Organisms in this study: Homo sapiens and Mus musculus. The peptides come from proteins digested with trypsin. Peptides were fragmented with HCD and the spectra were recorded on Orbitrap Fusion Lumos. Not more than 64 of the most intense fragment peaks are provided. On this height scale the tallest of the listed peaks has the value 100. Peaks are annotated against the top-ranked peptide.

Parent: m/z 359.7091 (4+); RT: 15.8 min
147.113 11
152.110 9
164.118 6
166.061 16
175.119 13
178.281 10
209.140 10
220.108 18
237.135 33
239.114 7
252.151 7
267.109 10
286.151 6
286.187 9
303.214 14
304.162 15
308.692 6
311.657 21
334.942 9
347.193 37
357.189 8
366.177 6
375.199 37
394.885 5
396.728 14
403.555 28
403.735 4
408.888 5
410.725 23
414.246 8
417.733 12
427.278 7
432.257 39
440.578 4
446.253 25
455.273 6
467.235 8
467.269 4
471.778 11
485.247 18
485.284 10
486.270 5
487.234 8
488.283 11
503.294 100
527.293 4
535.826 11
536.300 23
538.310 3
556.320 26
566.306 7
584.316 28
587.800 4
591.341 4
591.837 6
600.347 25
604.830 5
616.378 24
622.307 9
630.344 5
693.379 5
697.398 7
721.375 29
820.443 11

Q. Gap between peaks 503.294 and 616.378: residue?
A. The difference is 113.084, which corresponds to leucine or isoleucine (L/I), residue mass 113.084.

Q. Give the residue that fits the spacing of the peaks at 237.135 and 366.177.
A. They sit 129.042 apart, and that matches glutamate (E) (residue mass 129.043).

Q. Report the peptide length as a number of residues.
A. Peptide length = 13 residues.

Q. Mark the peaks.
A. 147.113: y1, 303.214: y2, 152.110: y2^2, 432.257: y3, 503.294: y4, 252.151: y4^2, 616.378: y5, 308.692: y5^2, 535.826: y10^2, 600.347: y11^2, 446.253: y12^3, 334.942: y12^4, 237.135: b2, 366.177: b3, 721.375: b7, 820.443: b8, 410.725: b8^2, 467.269: b9^2, 286.187: y2-NH3, 414.246: y3-H2O, 485.284: y4-H2O, 486.270: y4-NH3, 591.341: y11-H2O^2, 591.837: y11-NH3^2, 209.140: a2, 693.379: a7, 239.114: internal HE-CO, 267.109: internal HE, 286.151: internal ER, 357.189: internal EAR

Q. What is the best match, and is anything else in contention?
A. VHEARAGVLAERK
Match confidence: 99%